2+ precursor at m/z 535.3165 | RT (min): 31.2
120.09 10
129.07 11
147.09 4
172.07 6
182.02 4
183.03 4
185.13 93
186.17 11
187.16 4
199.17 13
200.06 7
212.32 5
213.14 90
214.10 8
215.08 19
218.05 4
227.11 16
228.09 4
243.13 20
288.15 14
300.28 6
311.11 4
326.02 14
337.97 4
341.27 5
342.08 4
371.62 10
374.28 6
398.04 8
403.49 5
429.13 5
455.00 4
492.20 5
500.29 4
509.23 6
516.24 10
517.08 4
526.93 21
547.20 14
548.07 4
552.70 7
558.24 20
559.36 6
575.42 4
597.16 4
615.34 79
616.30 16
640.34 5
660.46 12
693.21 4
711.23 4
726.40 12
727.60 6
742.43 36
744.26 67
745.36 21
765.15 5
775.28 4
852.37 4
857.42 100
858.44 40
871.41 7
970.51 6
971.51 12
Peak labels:
mz,ion
147.09,y1+
218.05,y2+
374.28,y4+
558.24,y6+
615.34,y7+
744.26,y8+
857.42,y9+
970.51,y10+
213.14,b2+
852.37,b9+
129.07,y1-H2O+
726.40,y8-H2O+
185.13,a2+
559.36,y6+ M+1
616.30,y7+ M+1
745.36,y8+ M+1
858.44,y9+ M+1
Candidate sequences: {"VLLEGPSGVAK": "99%"}
Modifications: none; Calculated monoisotopic mass: 1068.6179 Da; Precursor mass error: +0.5 ppm; Explained intensity: 60%; Observed mass: 1068.618 Da

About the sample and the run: Sample species: Homo sapiens. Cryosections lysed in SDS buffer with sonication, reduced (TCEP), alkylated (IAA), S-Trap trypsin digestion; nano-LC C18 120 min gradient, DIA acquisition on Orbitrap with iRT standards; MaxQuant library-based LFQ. Experimental condition: material: skeletal muscle biopsy; clinical group: healthy (no neuromuscular disorder); extract: whole tissue protein lysate, tryptic digest. Enzyme used for proteolysis: trypsin. Measured on Orbitrap Fusion Lumos (HCD). Low-resolution MS/MS; allow 0.5 m/z on fragment masses.